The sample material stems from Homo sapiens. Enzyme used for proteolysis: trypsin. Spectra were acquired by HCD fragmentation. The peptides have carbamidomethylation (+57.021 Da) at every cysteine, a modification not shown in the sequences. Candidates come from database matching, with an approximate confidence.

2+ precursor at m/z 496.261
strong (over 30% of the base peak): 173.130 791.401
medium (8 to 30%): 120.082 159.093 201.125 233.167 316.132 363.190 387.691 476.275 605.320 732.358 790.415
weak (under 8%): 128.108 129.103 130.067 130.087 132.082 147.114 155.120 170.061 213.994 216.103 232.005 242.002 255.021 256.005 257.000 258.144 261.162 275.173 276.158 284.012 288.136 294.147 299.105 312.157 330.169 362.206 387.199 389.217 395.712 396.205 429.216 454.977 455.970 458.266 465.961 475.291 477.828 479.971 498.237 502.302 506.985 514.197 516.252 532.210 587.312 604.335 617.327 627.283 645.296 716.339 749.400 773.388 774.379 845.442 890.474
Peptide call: TVWEISQ[Deamidated]K (prob. 99%)
Modifications: deamidation on Q7 | Monoisotopic mass: 990.5022 Da | Source protein: Ribonucleoside-diphosphate reductase large subunit (RRM1, P23921) | Neutral mass: 990.507 Da | Order not fixed by the main ion series: none
Annotated peaks:
129.103	y1-H2O
130.087	y1-NH3
147.114	y1
159.093	W immonium
173.130	a2
201.125	b2
276.158	y2
288.136	int(WE-CO)
312.157	int(EIS-H2O)
316.132	int(WE)
330.169	int(EIS)
363.190	y3
387.691	y6-NH3²⁺
396.205	y6²⁺
429.216	int(WEI)
458.266	y4-H2O
476.275	y4
498.237	b4-H2O
516.252	b4
587.312	y5-H2O
605.320	y5
773.388	y6-H2O
774.379	y6-NH3
791.401	y6
890.474	y7